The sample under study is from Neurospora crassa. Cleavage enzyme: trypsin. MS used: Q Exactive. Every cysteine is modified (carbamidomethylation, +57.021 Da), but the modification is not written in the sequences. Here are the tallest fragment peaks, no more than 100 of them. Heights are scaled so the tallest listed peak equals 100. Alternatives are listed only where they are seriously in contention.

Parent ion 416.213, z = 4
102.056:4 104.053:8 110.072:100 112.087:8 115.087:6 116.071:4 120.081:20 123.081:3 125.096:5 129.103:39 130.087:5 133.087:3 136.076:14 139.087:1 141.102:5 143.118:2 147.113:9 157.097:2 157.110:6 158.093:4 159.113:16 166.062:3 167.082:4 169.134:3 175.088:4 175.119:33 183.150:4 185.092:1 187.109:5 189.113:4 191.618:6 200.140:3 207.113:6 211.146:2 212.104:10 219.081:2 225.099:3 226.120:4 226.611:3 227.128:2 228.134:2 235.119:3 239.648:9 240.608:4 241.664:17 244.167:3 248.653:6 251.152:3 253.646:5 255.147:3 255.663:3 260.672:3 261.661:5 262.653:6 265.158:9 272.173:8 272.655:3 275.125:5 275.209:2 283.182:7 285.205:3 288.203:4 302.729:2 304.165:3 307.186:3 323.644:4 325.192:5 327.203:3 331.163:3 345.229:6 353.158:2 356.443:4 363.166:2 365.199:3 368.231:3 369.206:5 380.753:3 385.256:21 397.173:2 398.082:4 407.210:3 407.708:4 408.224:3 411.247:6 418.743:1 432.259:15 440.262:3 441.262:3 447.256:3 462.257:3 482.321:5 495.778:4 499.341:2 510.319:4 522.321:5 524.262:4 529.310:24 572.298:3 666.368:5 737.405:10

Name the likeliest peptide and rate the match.
* RKGS[Phospho]VMSVGSAHPLR (95%)

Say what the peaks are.
immonium M = 104.053, immonium H = 110.072, immonium R-NH3 = 112.087, y1-H2O = 157.110, y1-NH3 = 158.093, y1 = 175.119, b5-H3PO4++ = 255.663, y4++ = 261.661, b2 = 285.205, y2 = 288.203, internal-SVGS = 331.163, internal-GSAH = 353.158, y3-NH3 = 368.231, y7++ = 369.206, y3 = 385.256, b4-H3PO4 = 411.247, y8++ = 418.743, y9++ = 462.257, b5-H3PO4 = 510.319, y7 = 737.405

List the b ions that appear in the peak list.
b2.

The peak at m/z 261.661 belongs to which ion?
What appears at m/z 261.661 is y4++, namely the last 4 residues (HPLR), charge 2+.

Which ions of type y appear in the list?
y1, y2, y3, y4, y7, y8 and y9.

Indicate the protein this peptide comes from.
TAFII28-like protein domain-containing protein (NCU07775, Q1K687), residues 47 to 61.